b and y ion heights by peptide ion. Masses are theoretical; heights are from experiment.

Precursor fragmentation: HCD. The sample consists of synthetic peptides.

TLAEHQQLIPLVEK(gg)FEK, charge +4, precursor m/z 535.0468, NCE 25
<peaks>
    "147.113","9" y1
    "215.139","32" b2
    "276.155","4" y2
    "286.176","2" b3
    "333.184","2" y4^2
    "397.706","6" y5^2
    "404.701","5" b7^2
    "423.224","11" y3
    "447.240","15" y6^2
    "461.243","21" b8^2
    "503.782","7" y7^2
    "517.785","30" b9^2
    "529.303","2" y12^3
    "552.308","100" y8^2
    "566.311","25" b10^2
    "608.850","6" y9^2
    "618.004","2" y14^3
    "622.854","10" b11^2
    "641.683","54" y15^3
    "665.362","20" y4
    "672.388","2" b12^2
    "679.377","5" y16^3
    "794.404","46" y5
    "808.395","4" b7
    "893.473","28" y6
    "921.479","15" b8
    "1006.557","6" y7
    "1034.563","19" b9
    "1103.609","47" y8
    "1244.700","1" b11
</peaks>

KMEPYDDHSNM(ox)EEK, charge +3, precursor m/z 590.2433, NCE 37
<peaks>
    "147.113","77" y1
    "260.143","19" b2
    "276.155","52" y2
    "389.185","39" b3
    "405.198","13" y3
    "445.687","26" y7^2
    "503.201","16" y8^2
    "508.711","13" b8^2
    "552.233","13" y4
    "560.714","16" y9^2
    "609.248","16" b10^2
    "642.246","23" y10^2
    "666.276","19" y5
    "690.772","100" y11^2
    "747.287","13" b12^2
    "753.308","52" y6
    "764.328","10" b6
    "820.814","10" y13^2
    "879.355","26" b7
    "890.367","26" y7
    "1005.394","13" y8
    "1120.421","19" y9
    "1283.484","16" y10
</peaks>

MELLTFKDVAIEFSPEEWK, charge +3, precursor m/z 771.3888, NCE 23
<peaks>
    "147.113","5" y1
    "261.090","34" b2
    "333.192","13" y2
    "344.669","14" y5^2
    "374.174","29" b3
    "388.185","6" y6^2
    "461.719","10" y7^2
    "462.235","8" y3
    "487.258","12" b4
    "489.752","3" b8^2
    "539.286","5" b9^2
    "574.805","25" b10^2
    "582.782","18" y9^2
    "588.306","6" b5
    "618.301","1" y10^2
    "631.347","18" b11^2
    "688.330","63" y5
    "695.868","35" b12^2
    "735.375","8" b6
    "769.402","9" b13^2
    "775.362","68" y6
    "789.396","4" y13^2
    "812.918","8" b14^2
    "862.930","8" y14^2
    "913.454","30" y15^2
    "922.430","100" y7
    "969.996","19" y16^2
    "978.496","6" b8
    "990.487","2" b17^2
    "1026.538","31" y17^2
    "1051.473","70" y8
    "1077.565","13" b9
    "1083.527","2" b18^2
    "1091.059","4" y18^2
    "1148.602","57" b10
    "1164.557","18" y9
    "1235.594","7" y10
    "1261.686","20" b11
    "1390.729","12" b12
    "1537.797","2" b13
</peaks>

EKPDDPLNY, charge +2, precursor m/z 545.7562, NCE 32
<peaks>
    "182.081","100" y1
    "258.145","4" b2
    "296.124","19" y2
    "341.656","2" b6^2
    "470.225","2" b4
    "506.261","6" y4
    "585.251","15" b5
    "682.304","9" b6
    "795.388","11" b7
    "833.368","4" y7
    "909.431","7" b8
</peaks>

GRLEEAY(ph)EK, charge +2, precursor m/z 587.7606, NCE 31
<peaks>
    "147.113","68" y1
    "214.130","19" b2
    "276.155","27" y2
    "293.153","1" b5^2
    "327.214","10" b3
    "450.187","11" b7^2
    "456.257","31" b4
    "481.199","2" y7^2
    "514.708","2" b8^2
    "519.185","30" y3
    "585.299","62" b5
    "590.222","40" y4
    "656.336","75" b6
    "719.265","11" y5
    "848.307","16" y6
    "899.366","71" b7
    "961.391","25" y7
    "1028.408","100" b8
</peaks>

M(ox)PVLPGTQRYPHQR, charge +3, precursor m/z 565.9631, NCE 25
<peaks>
    "175.119","2" y1
    "245.095","9" b2
    "344.164","14" b3
    "457.248","9" b4
    "571.794","7" y9^2
    "620.321","100" y10^2
    "676.863","41" y11^2
    "700.353","23" y5
    "726.397","39" y12^2
    "774.923","30" y13^2
</peaks>

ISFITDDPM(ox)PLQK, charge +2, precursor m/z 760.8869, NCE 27
<peaks>
    "147.113","9" y1
    "201.123","11" b2
    "275.171","8" y2
    "348.192","46" b3
    "461.276","12" b4
    "485.308","36" y4
    "530.753","5" y9^2
    "562.324","4" b5
    "587.295","7" y10^2
    "632.344","2" y5
    "660.829","7" y11^2
    "677.350","3" b6
    "704.345","1" y12^2
    "729.396","77" y6
    "792.377","6" b7
    "844.423","19" y7
    "959.450","34" y8
    "1036.466","4" b9
    "1060.498","100" y9
    "1173.582","23" y10
    "1320.650","7" y11
    "1374.661","1" b12
    "1407.682","5" y12
</peaks>

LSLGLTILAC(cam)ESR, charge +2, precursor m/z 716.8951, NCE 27
<peaks>
    "175.119","3" y1
    "201.123","16" b2
    "262.151","8" y2
    "371.229","25" b4
    "391.194","6" y3
    "484.313","10" b5
    "551.224","21" y4
    "585.361","9" b6
    "616.837","7" y11^2
    "622.261","49" y5
    "698.445","7" b7
    "735.345","77" y6
    "848.429","50" y7
    "949.477","100" y8
    "1062.561","18" y9
    "1119.583","44" y10
    "1232.667","8" y11
    "1319.699","2" y12
</peaks>